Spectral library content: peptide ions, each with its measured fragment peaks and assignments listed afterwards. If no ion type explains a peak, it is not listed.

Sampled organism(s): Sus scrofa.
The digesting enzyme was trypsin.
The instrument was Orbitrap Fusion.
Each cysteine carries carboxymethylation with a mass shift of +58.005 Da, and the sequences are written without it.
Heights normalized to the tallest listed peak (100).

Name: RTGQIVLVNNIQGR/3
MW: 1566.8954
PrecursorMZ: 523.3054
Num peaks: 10
175.119 35 y1
443.237 53 b4
556.322 83 b5
587.324 33 y5
655.391 94 b6
697.402 30 b13^2+
701.367 100 y6
768.465 86 b7
800.429 60 y7
913.519 59 y8
Confidence in the match: 0.99

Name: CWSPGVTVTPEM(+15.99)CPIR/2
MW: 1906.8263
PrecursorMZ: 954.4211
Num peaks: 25
175.119 7 y1
254.150 17 internal-PGV
320.107 18 a2
341.183 10 internal-SPGV
348.102 23 b2
355.197 12 internal-PGVT
435.136 14 b3
454.265 11 internal-PGVTV
688.278 17 b6
705.360 7 y13-CH4SO^2+
728.352 15 y13-H2O^2+
737.359 85 y13^2+
780.872 16 y14^2+
855.407 20 y7-CH4SO
919.404 94 y7
956.448 13 y8-CH4SO
1020.450 97 y8
1119.519 45 y9
1156.567 20 y10-CH4SO
1220.565 100 y10
1319.646 10 y11
1376.648 13 y12
1409.715 12 y13-CH4SO
1473.709 41 y13
1560.749 11 y14
Confidence in the match: 0.99

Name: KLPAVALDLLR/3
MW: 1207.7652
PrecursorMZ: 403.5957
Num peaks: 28
169.097 12 internal-PA
175.118 18 y1
201.123 8 internal-LD-CO
229.118 10 internal-LD
242.186 3 b2
268.165 26 internal-PAV
271.176 10 y2-NH3
282.181 3 b6-NH3^2+
288.202 15 y2
300.155 4 internal-ALD
315.204 3 y5^2+
339.202 25 internal-PAVA
342.203 4 internal-LDL
381.249 5 internal-LPAV
382.279 3 a4
393.250 9 b4-NH3
401.287 52 y3
410.276 22 b4
481.350 9 a5
492.316 9 b5-NH3
499.288 5 y4-NH3
509.345 27 b5
516.314 100 y4
552.389 11 a6
563.356 10 b6-NH3
580.382 24 b6
629.398 46 y5
700.435 29 y6
Confidence in the match: 0.99